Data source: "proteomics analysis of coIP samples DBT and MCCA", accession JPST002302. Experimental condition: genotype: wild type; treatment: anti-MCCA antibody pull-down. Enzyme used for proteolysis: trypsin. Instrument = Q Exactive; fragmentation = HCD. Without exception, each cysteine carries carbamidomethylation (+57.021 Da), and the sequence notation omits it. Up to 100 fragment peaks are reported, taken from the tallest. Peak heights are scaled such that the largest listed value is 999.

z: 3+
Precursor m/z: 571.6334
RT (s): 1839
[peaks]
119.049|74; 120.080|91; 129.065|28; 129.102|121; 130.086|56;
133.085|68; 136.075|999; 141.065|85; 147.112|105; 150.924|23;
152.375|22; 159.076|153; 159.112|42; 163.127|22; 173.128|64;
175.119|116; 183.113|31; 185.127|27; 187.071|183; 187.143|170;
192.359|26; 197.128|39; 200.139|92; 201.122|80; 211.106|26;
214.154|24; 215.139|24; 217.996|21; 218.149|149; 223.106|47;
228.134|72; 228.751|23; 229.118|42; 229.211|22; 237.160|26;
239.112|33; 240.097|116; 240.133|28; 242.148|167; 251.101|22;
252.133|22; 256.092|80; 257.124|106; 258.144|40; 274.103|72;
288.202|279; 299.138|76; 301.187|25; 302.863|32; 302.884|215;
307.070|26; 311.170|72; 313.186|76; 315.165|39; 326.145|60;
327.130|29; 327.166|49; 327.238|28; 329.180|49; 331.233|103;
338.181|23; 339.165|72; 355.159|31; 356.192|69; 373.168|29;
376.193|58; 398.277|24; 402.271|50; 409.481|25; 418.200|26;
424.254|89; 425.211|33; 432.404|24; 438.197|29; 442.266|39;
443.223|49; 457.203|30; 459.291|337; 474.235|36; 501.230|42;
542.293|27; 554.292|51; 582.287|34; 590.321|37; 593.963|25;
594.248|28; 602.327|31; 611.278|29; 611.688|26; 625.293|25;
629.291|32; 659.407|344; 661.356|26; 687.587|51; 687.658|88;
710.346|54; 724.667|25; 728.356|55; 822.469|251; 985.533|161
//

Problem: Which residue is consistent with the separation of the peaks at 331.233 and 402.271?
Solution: It works out to 71.038, which fits alanine (A) (residue mass 71.037).

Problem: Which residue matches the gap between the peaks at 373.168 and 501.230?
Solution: The gap amounts to 128.062; the matching residue is glutamine (Q) at residue mass 128.059.

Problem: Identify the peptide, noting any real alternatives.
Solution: GQ[+0.9840]SVQQVYYSIGALAK
Posterior probability: 0.98

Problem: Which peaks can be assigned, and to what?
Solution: 129.065 -> internal-GA, 129.102 -> y1-H2O, 130.086 -> y1-NH3, 136.075 -> Imm-Y, 147.112 -> y1, 159.076 -> a2, 185.127 -> internal-AL, 187.071 -> b2, 200.139 -> y2-H2O, 201.122 -> y2-NH3, 218.149 -> y2, 223.106 -> internal-YS-CO, 228.134 -> internal-VQ, 240.133 -> internal-SIG-H2O, 242.148 -> internal-IGA, 251.101 -> internal-YS, 256.092 -> b3-H2O, 257.124 -> internal-QQ, 258.144 -> internal-SIG, 274.103 -> b3, 313.186 -> internal-GALA, 315.165 -> internal-SVQ, 329.180 -> internal-SIGA, 331.233 -> y3, 355.159 -> b4-H2O, 356.192 -> internal-VQQ, 373.168 -> b4, 402.271 -> y4, 442.266 -> y5-NH3, 443.223 -> internal-SVQQ, 459.291 -> y5, 501.230 -> b5, 611.278 -> b6-H2O, 629.291 -> b6, 659.407 -> y7, 710.346 -> b7-H2O, 728.356 -> b7, 822.469 -> y8, 985.533 -> y9